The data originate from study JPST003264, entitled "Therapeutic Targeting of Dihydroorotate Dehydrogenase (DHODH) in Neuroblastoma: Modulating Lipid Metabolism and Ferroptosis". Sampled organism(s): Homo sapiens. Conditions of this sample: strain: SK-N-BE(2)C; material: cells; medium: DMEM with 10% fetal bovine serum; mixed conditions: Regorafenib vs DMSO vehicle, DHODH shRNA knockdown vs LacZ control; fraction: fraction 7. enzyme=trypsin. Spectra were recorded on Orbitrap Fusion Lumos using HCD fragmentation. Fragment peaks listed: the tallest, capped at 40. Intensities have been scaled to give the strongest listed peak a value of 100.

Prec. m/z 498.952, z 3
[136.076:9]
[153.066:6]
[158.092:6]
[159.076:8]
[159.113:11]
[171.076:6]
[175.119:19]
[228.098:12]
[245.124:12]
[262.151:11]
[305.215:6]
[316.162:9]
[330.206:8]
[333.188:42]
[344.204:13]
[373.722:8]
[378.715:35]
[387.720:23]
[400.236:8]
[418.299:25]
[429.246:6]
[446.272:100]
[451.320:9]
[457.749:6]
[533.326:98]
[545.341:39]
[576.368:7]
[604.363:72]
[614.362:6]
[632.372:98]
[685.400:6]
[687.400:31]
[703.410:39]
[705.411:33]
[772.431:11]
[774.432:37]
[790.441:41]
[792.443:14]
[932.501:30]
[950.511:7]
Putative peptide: [TMTpro]-IDATSASVLASR
Assignment confidence: firm
Chemical formula: C57[13C]7H112N16[15N]2O22
Monoisotopic mass: 1493.8374 Da
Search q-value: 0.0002
Protein match: Protein disulfide-isomerase A4 (PDIA4, P13667)
Position in protein: 120-131
Species: Homo sapiens
Residues whose order the peaks leave open: none
Ion assignments:
m/z 158.092: y1-NH3
m/z 159.076: internal-SA
m/z 175.119: y1
m/z 245.124: y2-NH3
m/z 262.151: y2
m/z 305.215: intact tag
m/z 316.162: y3-NH3
m/z 333.188: y3
m/z 418.299: b1
m/z 429.246: y4-NH3
m/z 446.272: y4
m/z 533.326: b2
m/z 545.341: y5
m/z 576.368: a3
m/z 604.363: b3
m/z 614.362: y6-H2O
m/z 632.372: y6
m/z 685.400: y7-H2O
m/z 687.400: b4-H2O
m/z 703.410: y7
m/z 705.411: b4
m/z 772.431: y8-H2O
m/z 774.432: b5-H2O
m/z 790.441: y8
m/z 792.443: b5
m/z 932.501: b7-H2O
m/z 950.511: b7